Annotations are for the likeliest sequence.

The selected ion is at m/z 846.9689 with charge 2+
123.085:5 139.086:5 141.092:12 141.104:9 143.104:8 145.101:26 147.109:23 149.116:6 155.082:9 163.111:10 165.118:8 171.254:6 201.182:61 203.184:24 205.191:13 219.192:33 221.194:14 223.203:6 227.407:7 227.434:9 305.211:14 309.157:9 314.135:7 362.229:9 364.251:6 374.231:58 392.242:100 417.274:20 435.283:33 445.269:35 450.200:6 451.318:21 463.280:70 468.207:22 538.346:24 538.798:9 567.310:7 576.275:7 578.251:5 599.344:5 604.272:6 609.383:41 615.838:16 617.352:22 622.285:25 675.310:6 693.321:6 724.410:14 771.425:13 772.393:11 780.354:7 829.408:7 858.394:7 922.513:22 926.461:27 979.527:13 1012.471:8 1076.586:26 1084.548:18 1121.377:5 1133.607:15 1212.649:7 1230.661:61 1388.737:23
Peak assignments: 451.32 (y1 +K[iTRAQ8plex]), 538.35 (y2 +S), 609.38 (y3 +A), 724.41 (y4 +D), 922.51 (y6 +PT), 979.53 (y7 +G), 1076.59 (y8 +P), 538.80 (y8^2), 1133.61 (y9 +G), 567.31 (y9^2), 1230.66 (y10 +P), 615.84 (y10^2), 392.24 (b1 +[iTRAQ8plex]-S), 463.28 (b2 +A), 617.35 (b4 +PG), 771.43 (b6 +PG), 1084.55 (b9 +PTD), 1212.65 (y10-H2O), 445.27 (b2-H2O), 599.34 (b4-H2O), 364.25 (a1), 435.28 (a2), 155.08 (internal PG), 309.16 (internal PGPG), 314.14 (internal PTD), 468.21 (internal PGPTD), 305.21 (whole tag)
Likeliest peptide: [iTRAQ8plex]-SAPGPGPTDASK[iTRAQ8plex] (confidence 99%)
PTMs: an iTRAQ 8-plex tag on the N-terminus and an iTRAQ 8-plex tag on K12 | Elemental formula: C59[13C]14H121N19[15N]2O24 | Calculated monoisotopic mass: 1691.9304 Da | Share of listed intensity explained: 55% | Backbone bonds with an ion: 10 of 11 | From protein: Filamin A (FLNA, A0A452E7C9) | Protein's organism: Capra hircus | Measured neutral mass: 1691.923 Da | Cleavage: one end was not made by the enzyme | Residues the ladder does not order: P7-T8

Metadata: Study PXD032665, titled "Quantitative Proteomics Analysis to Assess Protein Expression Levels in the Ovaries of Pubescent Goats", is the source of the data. The sample comes from Capra hircus. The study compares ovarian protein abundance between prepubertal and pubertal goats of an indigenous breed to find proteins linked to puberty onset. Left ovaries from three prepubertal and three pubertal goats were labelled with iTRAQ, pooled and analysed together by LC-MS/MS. Recorded for this sample: strain: Anhui white goat; material: ovary; itraq mix: prepubertal and pubertal ovaries. Peptides were produced with trypsin as the protease. MS instrument: Q Exactive HF.